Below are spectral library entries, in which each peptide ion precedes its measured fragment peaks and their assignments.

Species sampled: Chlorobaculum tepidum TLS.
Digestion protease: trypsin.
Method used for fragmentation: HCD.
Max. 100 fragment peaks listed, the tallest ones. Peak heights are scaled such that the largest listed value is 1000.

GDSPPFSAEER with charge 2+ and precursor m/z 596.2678
835.394 = 1000 "y7" / 466.727 = 675 "y8^2" / 730.383 = 249 /
738.340 = 171 "y6" / 249.159 = 161 / 591.273 = 160 "y5" /
932.445 = 159 "y8" / 916.449 = 137 / 418.200 = 128 "y7^2" /
304.162 = 95 "y2" / 770.799 = 94 / 765.399 = 80 /
311.134 = 71 / 656.266 = 71 / 764.396 = 70 /
185.091 = 70 "internal SP" / 277.155 = 63 / 845.412 = 60 /
504.242 = 52 "y4" / 242.077 = 46 "b3-H2O" / 1019.476 = 40 "y9" /
217.133 = 36 "internal PF-CO" / 327.131 = 36 / 260.087 = 35 "b3" /
501.237 = 33 "y9-H2O^2" / 264.134 = 33 / 574.905 = 31 /
864.465 = 31 / 758.334 = 30 / 213.087 = 30 /
763.395 = 30 / 678.372 = 29 / 433.204 = 28 "y3" /
339.130 = 28 "b4-H2O" / 979.493 = 25 / 556.231 = 24 /
1079.513 = 24 / 612.748 = 23 / 812.314 = 23 /
420.221 = 21 / 1001.753 = 21 / 212.103 = 21 /
357.143 = 20 "b4" / 817.803 = 20 / 609.716 = 20 /
293.125 = 19 / 1001.599 = 19 / 629.294 = 19 "internal PPFSAE" /
365.696 = 19 / 309.118 = 19 / 537.774 = 19 /
245.127 = 18 "internal PF" / 318.478 = 18 / 427.200 = 18 /
761.082 = 17 / 500.251 = 17 "internal PPFSA" / 332.163 = 17 /
350.134 = 17 / 355.500 = 16 / 214.862 = 15 /
247.110 = 15
Assignment confidence: 99%

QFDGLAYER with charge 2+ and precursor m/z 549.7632
538.262 = 1000 "y4" / 823.395 = 915 "y7" / 540.759 = 844 "parent-H2O^2" /
448.731 = 836 / 708.367 = 794 "y6" / 231.113 = 634 /
896.455 = 477 / 230.129 = 430 / 832.457 = 423 /
467.225 = 410 "y3" / 799.400 = 378 / 259.107 = 296 "b2-NH3" /
416.732 = 296 / 431.156 = 233 "b4-NH3" / 203.102 = 227 /
651.346 = 218 "y5" / 485.328 = 217 / 374.135 = 209 "b3-NH3" /
248.139 = 205 "a2" / 735.403 = 200 / 970.461 = 191 "y8" /
258.123 = 182 "b2-H2O" / 248.160 = 159 / 518.761 = 145 /
712.370 = 137 / 502.232 = 132 / 431.195 = 131 /
565.338 = 127 / 531.288 = 113 / 185.092 = 112 /
430.172 = 110 "b4-H2O" / 373.150 = 109 "b3-H2O" / 466.266 = 104 /
332.127 = 104 / 450.198 = 100 "y3-NH3" / 614.292 = 93 "b6-H2O" /
516.245 = 91 / 395.229 = 79 / 304.163 = 78 "y2" /
870.403 = 75 / 357.174 = 71 "internal DGLA" / 360.435 = 71 /
544.242 = 67 "b5-NH3" / 306.134 = 66 / 276.135 = 65 "b2" /
270.144 = 65 / 648.369 = 65 / 200.139 = 64 /
734.382 = 63 / 665.113 = 63 / 186.091 = 63 /
245.078 = 61 / 199.180 = 61 / 277.941 = 60 /
446.955 = 59 / 595.256 = 58 / 649.293 = 58 /
359.659 = 57 / 671.270 = 57 / 184.194 = 52
Assignment confidence: 99%

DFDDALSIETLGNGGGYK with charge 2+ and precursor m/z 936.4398
235.107 = 1000 "a2" / 804.437 = 706 / 1195.592 = 706 "y12" /
652.306 = 640 "y7" / 995.477 = 626 "y10" / 866.434 = 561 "y9" /
481.242 = 502 "y5" / 339.203 = 425 / 302.099 = 414 "internal DDA" /
263.102 = 398 "b2" / 378.129 = 380 "b3" / 711.425 = 330 /
564.194 = 328 "b5" / 201.122 = 309 "internal LS" / 226.119 = 303 /
595.280 = 296 "y6" / 598.334 = 291 / 493.155 = 287 "b4" /
1819.401 = 286 / 294.181 = 276 / 424.219 = 267 "y4" /
1171.273 = 244 / 670.923 = 243 / 482.330 = 240 /
414.898 = 231 / 183.194 = 183
Assignment confidence: 99%